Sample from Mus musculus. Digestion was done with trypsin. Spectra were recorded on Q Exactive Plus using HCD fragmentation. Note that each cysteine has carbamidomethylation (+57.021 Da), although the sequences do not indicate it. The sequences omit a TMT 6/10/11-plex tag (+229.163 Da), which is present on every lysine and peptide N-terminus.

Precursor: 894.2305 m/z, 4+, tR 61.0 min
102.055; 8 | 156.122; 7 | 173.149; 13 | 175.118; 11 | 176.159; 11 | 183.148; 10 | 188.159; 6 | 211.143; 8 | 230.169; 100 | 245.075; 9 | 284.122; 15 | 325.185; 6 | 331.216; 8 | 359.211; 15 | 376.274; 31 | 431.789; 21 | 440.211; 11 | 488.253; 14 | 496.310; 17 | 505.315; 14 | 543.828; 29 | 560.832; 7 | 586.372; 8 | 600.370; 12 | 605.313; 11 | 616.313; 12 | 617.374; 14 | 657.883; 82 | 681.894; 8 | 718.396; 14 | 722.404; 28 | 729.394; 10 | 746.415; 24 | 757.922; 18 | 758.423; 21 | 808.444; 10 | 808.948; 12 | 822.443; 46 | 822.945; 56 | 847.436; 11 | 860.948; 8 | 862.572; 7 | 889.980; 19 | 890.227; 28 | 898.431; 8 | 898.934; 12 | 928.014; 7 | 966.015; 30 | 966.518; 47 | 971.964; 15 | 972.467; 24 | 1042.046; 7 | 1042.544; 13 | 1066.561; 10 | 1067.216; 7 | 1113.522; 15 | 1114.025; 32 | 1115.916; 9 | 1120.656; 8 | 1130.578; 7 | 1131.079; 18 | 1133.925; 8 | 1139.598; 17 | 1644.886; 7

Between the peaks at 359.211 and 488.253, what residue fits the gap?
It works out to 129.042, which fits glutamate (E) (residue mass 129.043).

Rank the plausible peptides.
EEQLKIDEAEPLNDEELEEKEK 99%

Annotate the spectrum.
230.17 -> whole tag | 657.88 -> b7++ | 822.95 -> b10++ iso1 | 966.52 -> y12++ iso1 | 822.44 -> b10++ | 376.27 -> y1 | 966.02 -> y12++ | 543.83 -> b5++ | 890.23 -> precursor-NH3++++ iso1 | 722.40 -> b8++ | 746.42 -> y8++ | 758.42 -> b9++ iso1 | 431.79 -> y3++ | 889.98 -> precursor-NH3++++ | 757.92 -> b9++ | 1131.08 -> y15++ iso1 | 496.31 -> y4++ | 359.21 -> b1 | 505.32 -> y2 | 617.37 -> y6++ | 488.25 -> b2 | 1042.54 -> b14++ iso1 | 600.37 -> b6++ | 616.31 -> b3 | 440.21 -> internal PLND | 183.15 -> internal PL-CO | 729.39 -> b4 | 245.08 -> internal DE | 586.37 -> internal KID | 860.95 -> y10++ | 102.06 -> imm(E) | 331.22 -> a1 | 211.14 -> internal PL | 1120.66 -> y5 | 681.89 -> y7++ | 862.57 -> y3 | 1130.58 -> y15++ | 1042.05 -> b14++ | 560.83 -> y5++ | 325.19 -> internal PLN

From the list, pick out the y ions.
y1, y2, y3, y4, y5, y6, y7, y8, y10, y12 and y15.

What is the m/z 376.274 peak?
Assignment for m/z 376.274: y1, i.e. the last residue (K), charge 1+.

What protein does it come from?
SWI/SNF-related matrix-associated actin-dependent regulator of chromatin subfamily A member 5 (Smarca5, Q91ZW3), residues 814 to 835.